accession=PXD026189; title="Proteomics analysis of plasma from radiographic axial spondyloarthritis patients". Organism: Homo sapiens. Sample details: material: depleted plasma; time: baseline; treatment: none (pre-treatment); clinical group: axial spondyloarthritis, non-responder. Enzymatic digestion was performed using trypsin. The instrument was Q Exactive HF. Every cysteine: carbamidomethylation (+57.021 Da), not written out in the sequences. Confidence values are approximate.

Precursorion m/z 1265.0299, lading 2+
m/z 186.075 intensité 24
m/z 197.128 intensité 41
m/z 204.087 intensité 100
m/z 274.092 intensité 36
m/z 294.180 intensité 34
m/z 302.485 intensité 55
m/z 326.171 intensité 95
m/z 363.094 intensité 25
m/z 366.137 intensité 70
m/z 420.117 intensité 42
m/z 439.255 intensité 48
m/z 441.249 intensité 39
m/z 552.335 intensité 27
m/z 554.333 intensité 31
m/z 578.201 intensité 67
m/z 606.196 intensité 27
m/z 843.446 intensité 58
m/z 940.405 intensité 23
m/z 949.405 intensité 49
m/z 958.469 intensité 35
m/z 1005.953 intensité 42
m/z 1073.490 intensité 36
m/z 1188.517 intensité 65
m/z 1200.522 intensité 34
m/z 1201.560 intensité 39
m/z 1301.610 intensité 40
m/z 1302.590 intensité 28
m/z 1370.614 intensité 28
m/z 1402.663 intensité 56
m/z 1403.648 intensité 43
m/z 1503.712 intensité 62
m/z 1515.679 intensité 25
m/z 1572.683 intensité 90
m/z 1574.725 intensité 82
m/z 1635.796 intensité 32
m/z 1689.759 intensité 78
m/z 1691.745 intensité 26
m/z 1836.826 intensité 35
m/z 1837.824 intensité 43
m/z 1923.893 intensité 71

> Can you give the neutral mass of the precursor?
Taking the proton mass 1.00728 off the m/z and then multiplying by 2 gives 2528.045 Da.

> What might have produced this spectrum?
CSDGWSFDATTLDDN[Deamidated]GTMLFFK
Match confidence: high, 98%
Could also be: nothing close

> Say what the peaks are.
294.180: y2+
363.094: b3+
420.117: b4+
441.249: y3+
554.333: y4+
578.201: a5+
606.196: b5+
843.446: y7+
958.469: y8+
1073.490: y9+
1188.517: y10+
1301.610: y11+
1402.663: y12+
1503.712: y13+
1574.725: y14+
1689.759: y15+
1836.826: y16+
1837.824: y16+ isotope
1923.893: y17+

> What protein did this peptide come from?
Hemopexin (HPX, P02790), residues 50 to 71.

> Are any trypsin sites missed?
None were missed.

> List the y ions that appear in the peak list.
y2, y3, y4, y7, y8, y9, y10, y11, y12, y13, y14, y15, y16 and y17.

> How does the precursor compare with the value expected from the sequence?
Compared with the calculated m/z (1265.0329), the error amounts to -2.4 ppm.